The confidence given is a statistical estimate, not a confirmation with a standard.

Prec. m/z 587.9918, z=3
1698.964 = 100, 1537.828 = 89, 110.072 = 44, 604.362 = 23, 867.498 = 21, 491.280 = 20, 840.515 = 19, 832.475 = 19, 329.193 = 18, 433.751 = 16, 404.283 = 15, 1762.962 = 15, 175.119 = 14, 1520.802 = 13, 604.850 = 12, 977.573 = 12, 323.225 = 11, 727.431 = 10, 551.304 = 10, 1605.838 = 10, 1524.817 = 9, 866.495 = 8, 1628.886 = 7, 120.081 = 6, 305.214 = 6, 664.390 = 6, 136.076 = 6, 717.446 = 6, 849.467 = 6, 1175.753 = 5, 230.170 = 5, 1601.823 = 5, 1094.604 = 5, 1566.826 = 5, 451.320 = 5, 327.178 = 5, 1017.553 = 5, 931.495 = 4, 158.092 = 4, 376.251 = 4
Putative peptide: (tmtpro)-ADILDNALM(ox)RPGR - confident
Mods: a TMTpro tag on the N-terminus and oxidation on M9 | Calculated monoisotopic mass: 1760.9528 Da | Mass error: +0.4 ppm | Share of listed intensity explained: 22% | Bond coverage: 8 of 12 | From protein: Paraplegin (SPG7, A0A9F2R0X7) | Protein's organism: Python bivittatus | Measured neutral mass: 1760.954 Da | Order not fixed by the main ion series: N6-A7, L8-R10, P11-G12
Peak labels: 175.12 = y(1)+; 329.19 = y(3)+; 376.25 = b(1)+; 491.28 = b(2)+; 604.36 = b(3)+; 717.45 = b(4)+; 832.48 = b(5)+; 1017.55 = b(7)+; 158.09 = y(1)-NH3+; 866.50 = y(8)-CH4SO+; 1094.60 = y(10)-CH4SO+; 305.21 = cleaved tag

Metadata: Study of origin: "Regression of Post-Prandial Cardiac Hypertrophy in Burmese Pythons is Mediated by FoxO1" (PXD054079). organism=Python bivittatus. Sample conditions: material: heart ventricle tissue; mixed: pooled feeding timepoints (TMT multiplex). The enzyme used for digestion was trypsin. The data come from Q Exactive HF-X. The peak lists were processed by MaxQuant, which moves fragments of known charge to their 1+ m/z.